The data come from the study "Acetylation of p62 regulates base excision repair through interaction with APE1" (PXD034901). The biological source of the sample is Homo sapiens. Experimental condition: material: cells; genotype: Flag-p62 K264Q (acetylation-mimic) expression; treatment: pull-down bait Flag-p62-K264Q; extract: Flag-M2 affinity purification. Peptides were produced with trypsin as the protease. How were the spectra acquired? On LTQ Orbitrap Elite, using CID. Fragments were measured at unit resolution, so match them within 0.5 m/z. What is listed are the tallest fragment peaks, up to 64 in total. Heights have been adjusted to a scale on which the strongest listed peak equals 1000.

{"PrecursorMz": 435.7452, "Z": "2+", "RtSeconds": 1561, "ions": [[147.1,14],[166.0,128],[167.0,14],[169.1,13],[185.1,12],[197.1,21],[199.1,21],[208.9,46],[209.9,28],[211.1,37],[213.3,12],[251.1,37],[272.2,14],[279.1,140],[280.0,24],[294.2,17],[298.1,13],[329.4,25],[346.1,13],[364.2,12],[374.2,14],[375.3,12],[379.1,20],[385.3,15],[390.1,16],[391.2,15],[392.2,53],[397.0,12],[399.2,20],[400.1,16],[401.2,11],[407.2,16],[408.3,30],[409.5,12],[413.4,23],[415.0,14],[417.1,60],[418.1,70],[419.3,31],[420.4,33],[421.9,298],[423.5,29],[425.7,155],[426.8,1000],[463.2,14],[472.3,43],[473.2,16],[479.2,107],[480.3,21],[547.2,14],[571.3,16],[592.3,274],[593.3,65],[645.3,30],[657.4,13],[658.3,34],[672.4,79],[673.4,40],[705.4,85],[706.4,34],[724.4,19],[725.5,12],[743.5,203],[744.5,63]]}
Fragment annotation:
m/z 408.3: y3 +NFK
m/z 479.2: y4 +A
m/z 592.3: y5 +L
m/z 705.4: y6 +I
m/z 166.0: b1 +[Formyl]-H
m/z 279.1: b2 +I
m/z 392.2: b3 +L
m/z 251.1: a2
m/z 426.8: parent-H2O²⁺
m/z 480.3: y4 M+1
m/z 593.3: y5 M+1
Possible sequences:
1. [Formyl]-HILANFK | probable
Chemical formula: C41H63N11O10 | Error: -0.1 ppm | Backbone bonds with an ion: 4 of 6 | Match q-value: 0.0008 | Observed mass: 869.476 Da | Order not fixed by the main ion series: N5-K7